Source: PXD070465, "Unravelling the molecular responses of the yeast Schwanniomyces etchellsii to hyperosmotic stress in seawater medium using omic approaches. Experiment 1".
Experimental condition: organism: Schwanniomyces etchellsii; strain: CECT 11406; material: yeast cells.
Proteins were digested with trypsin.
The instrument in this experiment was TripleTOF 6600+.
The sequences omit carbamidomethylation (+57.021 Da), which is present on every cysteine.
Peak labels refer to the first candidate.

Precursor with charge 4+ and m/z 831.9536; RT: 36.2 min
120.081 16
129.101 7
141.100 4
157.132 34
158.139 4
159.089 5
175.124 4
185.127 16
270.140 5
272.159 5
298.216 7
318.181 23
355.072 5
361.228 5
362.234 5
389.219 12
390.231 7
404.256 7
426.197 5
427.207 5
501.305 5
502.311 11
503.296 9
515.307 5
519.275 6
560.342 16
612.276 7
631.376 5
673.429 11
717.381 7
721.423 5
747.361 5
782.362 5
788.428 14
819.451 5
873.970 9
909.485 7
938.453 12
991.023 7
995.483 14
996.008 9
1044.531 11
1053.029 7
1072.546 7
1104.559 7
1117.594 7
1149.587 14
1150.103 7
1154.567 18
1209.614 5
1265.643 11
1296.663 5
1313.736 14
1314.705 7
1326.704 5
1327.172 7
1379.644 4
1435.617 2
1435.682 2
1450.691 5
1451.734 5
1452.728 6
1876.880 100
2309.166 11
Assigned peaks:
501.305 y4
717.381 y6 +SE
788.428 y7 +A
1117.594 y10 +SLE
873.970 y16^2
909.485 y17^2 +A
991.023 y18^2 +Y
1072.546 y19^2 +Y
1149.587 y21^2 +GP
1326.704 y25^2
185.127 b2 +AL
298.216 b3 +L
560.342 b5 +YV
673.429 b6 +I
1296.663 y12-NH3
157.132 a2
272.159 internal-IAS
120.081 immonium F
Peptide candidates: {"ALLYVIASPVGPYYATGFKPVSLEASENLVR": "very likely"}
Mods: none
Molecular formula: C156H242N36O44
Calculated mass: 3323.7806 Da
Error: +1.4 ppm
Bonds covered: 13 of 30
Neutral mass: 3323.785 Da
Stretches of unproven order: A1-L2, Y4-V5, A7-V10, G11-P12, T16-V21, S22-E24, S26-E27, N28-R31
Another precursor seems to contribute: AIFGLIPAEQWGYPEWIDKEK, charge 3, m/z 830.76; its peaks: b4 389.219, y4 519.275, y8 1044.531, y11 1450.691